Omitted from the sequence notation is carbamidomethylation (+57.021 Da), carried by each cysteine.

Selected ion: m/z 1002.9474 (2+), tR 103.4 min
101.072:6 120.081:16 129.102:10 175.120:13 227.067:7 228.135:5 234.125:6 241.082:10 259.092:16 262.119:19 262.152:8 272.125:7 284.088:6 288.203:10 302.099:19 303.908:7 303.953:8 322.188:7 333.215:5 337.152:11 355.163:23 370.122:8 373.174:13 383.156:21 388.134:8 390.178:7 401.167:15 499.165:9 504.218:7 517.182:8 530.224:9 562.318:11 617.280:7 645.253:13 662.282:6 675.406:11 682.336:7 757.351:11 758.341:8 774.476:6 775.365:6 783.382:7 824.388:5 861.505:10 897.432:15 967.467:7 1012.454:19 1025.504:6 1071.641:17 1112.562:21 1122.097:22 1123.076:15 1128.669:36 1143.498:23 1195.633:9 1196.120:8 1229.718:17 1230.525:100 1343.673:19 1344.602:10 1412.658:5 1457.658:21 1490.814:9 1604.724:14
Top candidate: EDGVFNISMDNTCSLFR
Certainty: almost certain
Molecular formula: C84H129N23O30S2
Explained intensity: 50%
Cleavages seen: 12 of 16
Source protein: GMP synthase [glutamine-hydrolyzing] (Gmps, Q3THK7)
Protein positions: 125-141
Protein's organism: Mus musculus
Precursor neutral mass: 2003.880 Da
Residues the ladder does not order: E1-G3, C13-L15
Annotated peaks: 120.081: imm F, 175.120: y1, 227.067: b2-H2O, 228.135: internal-NI, 234.125: internal-FN-CO, 262.119: internal-FN, 272.125: internal-DGV, 284.088: b3-H2O, 302.099: b3, 322.188: y2, 373.174: a4, 383.156: b4-H2O, 401.167: b4, 530.224: b5-H2O, 645.253: b6-NH3, 662.282: b6, 682.336: y5, 757.351: b7-H2O, 758.341: b7-NH3, 775.365: b7, 783.382: y6, 897.432: y7, 1012.454: y8, 1143.498: y9, 1230.525: y10, 1457.658: y12, 1604.724: y13

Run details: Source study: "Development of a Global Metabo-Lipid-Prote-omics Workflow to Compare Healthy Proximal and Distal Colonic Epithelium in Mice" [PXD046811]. Sample: Mus musculus. Experimental condition: genotype: wild type; health: healthy. The digesting enzyme was trypsin. Data were collected with HCD fragmentation on Q Exactive HF-X.